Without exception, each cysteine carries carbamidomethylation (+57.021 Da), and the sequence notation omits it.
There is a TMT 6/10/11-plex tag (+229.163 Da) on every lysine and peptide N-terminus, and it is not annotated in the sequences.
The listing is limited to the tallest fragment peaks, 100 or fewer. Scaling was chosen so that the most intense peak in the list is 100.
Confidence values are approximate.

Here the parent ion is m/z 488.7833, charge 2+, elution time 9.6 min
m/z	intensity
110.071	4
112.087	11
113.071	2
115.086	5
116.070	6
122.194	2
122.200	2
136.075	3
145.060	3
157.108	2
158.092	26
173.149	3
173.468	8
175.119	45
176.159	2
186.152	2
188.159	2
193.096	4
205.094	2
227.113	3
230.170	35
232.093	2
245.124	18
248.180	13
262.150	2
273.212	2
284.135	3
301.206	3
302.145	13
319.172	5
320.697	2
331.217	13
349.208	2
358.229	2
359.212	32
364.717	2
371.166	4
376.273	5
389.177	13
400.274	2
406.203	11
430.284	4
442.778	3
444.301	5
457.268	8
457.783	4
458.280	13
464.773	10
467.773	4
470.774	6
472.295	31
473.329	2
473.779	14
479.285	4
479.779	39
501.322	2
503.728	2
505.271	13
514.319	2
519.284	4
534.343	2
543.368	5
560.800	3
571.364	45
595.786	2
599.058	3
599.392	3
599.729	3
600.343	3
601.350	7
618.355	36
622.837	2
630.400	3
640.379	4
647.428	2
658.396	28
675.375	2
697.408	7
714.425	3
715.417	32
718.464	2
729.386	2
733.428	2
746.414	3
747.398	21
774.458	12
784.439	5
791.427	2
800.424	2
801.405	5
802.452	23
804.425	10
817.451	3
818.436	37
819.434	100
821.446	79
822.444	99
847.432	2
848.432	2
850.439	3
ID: EVISGSR (0.99)
Formula: C38[13C]4H74N11[15N]O14 | Monoisotopic mass: 975.5552 Da | Backbone bonds with an ion: 6 of 6 | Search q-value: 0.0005 | Protein match: Putative specific RNA polymerase II transcription factor (CTHT_0026520, G0S6K3) | Protein positions: 817-823 | Residues whose order the peaks leave open: none
Identified fragments:
112.087  immonium R-NH3
157.108  y1-H2O+
158.092  y1-NH3+
175.119  y1+
230.170  whole tag
232.093  int. SGS
245.124  y2-NH3+
262.150  y2+
302.145  y3-NH3+
319.172  y3+
331.217  a1+
359.212  b1+
389.177  y4-NH3+
406.203  y4+
430.284  a2+
458.280  b2+
479.779  parent-H2O++
519.284  y5+
543.368  a3+
571.364  b3+
600.343  y6-H2O+
618.355  y6+
630.400  a4+
640.379  b4-H2O+
658.396  b4+
697.408  b5-H2O+
715.417  b5+
774.458  a6+
784.439  b6-H2O+
802.452  b6+

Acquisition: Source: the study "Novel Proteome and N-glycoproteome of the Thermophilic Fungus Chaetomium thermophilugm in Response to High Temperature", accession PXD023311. Source species: Thermochaetoides thermophila. Protein cleavage by trypsin. Spectra were acquired by HCD fragmentation; the instrument was Q Exactive Plus.